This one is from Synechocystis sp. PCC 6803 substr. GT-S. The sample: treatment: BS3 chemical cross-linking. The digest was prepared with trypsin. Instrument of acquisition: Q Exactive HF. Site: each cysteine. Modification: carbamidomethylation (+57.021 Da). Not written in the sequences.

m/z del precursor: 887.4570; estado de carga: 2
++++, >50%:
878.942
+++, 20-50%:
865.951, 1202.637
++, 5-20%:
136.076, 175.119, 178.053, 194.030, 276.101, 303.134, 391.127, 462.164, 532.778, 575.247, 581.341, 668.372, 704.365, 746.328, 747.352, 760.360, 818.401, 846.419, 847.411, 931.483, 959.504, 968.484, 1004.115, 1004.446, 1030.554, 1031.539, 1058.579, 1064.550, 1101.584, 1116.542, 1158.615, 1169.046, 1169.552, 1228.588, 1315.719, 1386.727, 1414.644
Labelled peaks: [(175.119, "y1"), (747.352, "y8"), (846.419, "y9"), (959.504, "y10"), (1058.579, "y11"), (878.942, "parent-NH3(2+)")]
Proposed peptide: MLEQDVVIVGGGLAGCR (confidence 0.90)
Matched intensity: 33%
Cleavages seen: 5 of 16
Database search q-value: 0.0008
Protein: Succinate dehydrogenase flavoprotein subunit (frdA, P73479)
Location: 1-17
Organism: Synechocystis sp.
Observed mass: 1772.899 Da